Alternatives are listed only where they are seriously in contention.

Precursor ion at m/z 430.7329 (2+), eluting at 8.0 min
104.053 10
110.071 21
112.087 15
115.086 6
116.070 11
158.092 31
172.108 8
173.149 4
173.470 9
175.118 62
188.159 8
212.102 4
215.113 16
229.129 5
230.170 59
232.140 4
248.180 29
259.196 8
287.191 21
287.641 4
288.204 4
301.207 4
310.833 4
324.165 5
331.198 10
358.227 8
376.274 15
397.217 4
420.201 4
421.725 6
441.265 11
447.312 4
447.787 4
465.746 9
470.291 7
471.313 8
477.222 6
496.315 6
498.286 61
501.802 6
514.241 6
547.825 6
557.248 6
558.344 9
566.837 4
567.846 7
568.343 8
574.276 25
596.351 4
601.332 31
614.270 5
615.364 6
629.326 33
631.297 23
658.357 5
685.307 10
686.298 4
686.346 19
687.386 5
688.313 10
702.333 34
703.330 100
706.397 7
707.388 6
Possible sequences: {"(+229.16)-GPGGMGR": 0.98}
Monoisotopic mass: 859.4537 Da
Mass error: -2.9 ppm
Bonds covered: 6 of 6
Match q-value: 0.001
Protein's organism: Chaetomium thermophilum
Neutral mass: 859.451 Da
Fragment annotation: 104.053 -> imm. M, 112.087 -> imm. R-NH3, 158.092 -> y1-NH3, 175.118 -> y1, 212.102 -> int PGG, 215.113 -> y2-NH3, 230.170 -> intact tag, 232.140 -> y2, 259.196 -> a1, 287.191 -> b1, 287.641 -> y6^2, 420.201 -> y4, 421.725 -> precursor-H2O^2, 441.265 -> b3, 470.291 -> a4, 477.222 -> y5, 498.286 -> b4, 557.248 -> y6-NH3, 574.276 -> y6, 601.332 -> a5, 629.326 -> b5, 658.357 -> a6, 686.346 -> b6

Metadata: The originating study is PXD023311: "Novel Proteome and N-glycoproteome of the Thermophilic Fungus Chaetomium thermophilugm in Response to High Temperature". Organism of origin: Thermochaetoides thermophila. Conditions of this sample: strain: CGMCC 3.17990; material: mycelium; medium: CCM medium; time: 3 days growth; temperature: 30, 50 and 55 °C mixed in one TMT set; fraction: 11. The protein sample was treated with trypsin for digestion. Tandem mass spectra were obtained on Q Exactive Plus by means of HCD fragmentation.